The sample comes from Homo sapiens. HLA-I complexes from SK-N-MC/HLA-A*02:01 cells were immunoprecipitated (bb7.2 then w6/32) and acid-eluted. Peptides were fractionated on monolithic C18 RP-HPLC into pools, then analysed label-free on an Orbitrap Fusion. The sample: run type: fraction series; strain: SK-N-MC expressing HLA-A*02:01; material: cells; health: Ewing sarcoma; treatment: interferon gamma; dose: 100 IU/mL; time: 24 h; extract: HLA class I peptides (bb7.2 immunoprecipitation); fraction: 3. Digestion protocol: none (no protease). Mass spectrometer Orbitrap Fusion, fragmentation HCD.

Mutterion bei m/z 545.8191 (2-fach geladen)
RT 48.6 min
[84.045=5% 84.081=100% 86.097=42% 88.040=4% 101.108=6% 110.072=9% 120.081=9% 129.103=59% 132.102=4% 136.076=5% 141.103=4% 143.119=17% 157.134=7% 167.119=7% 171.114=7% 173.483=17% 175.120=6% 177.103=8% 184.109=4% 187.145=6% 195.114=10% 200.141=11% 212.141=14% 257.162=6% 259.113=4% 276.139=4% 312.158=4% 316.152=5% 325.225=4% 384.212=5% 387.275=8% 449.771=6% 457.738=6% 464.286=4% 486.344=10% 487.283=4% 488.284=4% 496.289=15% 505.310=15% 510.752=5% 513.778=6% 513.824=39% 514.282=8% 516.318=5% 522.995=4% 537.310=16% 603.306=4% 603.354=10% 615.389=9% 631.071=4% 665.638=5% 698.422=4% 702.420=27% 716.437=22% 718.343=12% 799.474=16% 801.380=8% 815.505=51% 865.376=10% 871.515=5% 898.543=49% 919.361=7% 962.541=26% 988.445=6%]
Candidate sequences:
* KM(+15.99)LSEVLRV (confident)
Explained intensity: 52%
From protein: Platelet endothelial cell adhesion molecule (PECAM1, P16284)
Position in protein: 486-494
Protein's organism: Homo sapiens
Precursor neutral mass: 1089.624 Da
Order not shown by the fragments: L7-R8
Identified fragments:
84.081  Imm-K-NH3
815.505  y7
898.543  y8-CH4SO
86.097  Imm-L/I
513.824  precursor-CH4SO++
702.420  y6
962.541  y8
537.310  precursor-NH3++
212.141  b2-CH4SO
486.344  y4
615.389  y5
387.275  y3
101.108  a1
257.162  y2-NH3
84.045  Imm-E-H2O
316.152  internal SEV
325.225  b3-CH4SO
487.283  b8++
259.113  b2-NH3
276.139  b2